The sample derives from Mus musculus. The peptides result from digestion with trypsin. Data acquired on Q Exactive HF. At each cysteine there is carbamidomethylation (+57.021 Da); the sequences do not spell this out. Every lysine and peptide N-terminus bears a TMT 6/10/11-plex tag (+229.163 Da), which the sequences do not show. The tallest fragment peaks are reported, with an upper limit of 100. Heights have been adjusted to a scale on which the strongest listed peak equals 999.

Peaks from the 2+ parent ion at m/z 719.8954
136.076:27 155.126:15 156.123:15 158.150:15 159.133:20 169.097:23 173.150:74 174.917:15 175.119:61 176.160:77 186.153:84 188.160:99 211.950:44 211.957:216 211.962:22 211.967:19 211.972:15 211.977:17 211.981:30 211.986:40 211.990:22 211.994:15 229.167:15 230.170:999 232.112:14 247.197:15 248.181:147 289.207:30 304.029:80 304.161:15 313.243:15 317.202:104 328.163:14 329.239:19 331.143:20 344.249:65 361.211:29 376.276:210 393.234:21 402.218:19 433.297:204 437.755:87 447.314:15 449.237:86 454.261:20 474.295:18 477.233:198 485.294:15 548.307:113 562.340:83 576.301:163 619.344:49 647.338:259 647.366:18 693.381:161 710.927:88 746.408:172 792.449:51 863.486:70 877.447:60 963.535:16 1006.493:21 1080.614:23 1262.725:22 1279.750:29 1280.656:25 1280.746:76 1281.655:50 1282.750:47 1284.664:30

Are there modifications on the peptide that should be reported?
None.

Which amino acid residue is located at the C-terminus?
K, lysine.

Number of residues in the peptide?
Peptide length = 9 residues.

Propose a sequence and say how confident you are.
SCVAVMEGK - firm, 99%

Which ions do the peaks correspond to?
cleaved tag 230.170 | a1 289.207 | b1 317.202 | internal CVA 331.143 | y1 376.276 | y2 433.297 | a2 449.237 | b2 477.233 | a3 548.307 | y3 562.340 | b3 576.301 | a4 619.344 | b4 647.338 | y4 693.381 | b5 746.408 | y5 792.449 | y6 863.486 | b6 877.447 | b7 1006.493

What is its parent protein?
Stress-70 protein, mitochondrial (Hspa9, P38647), residues 65 to 73.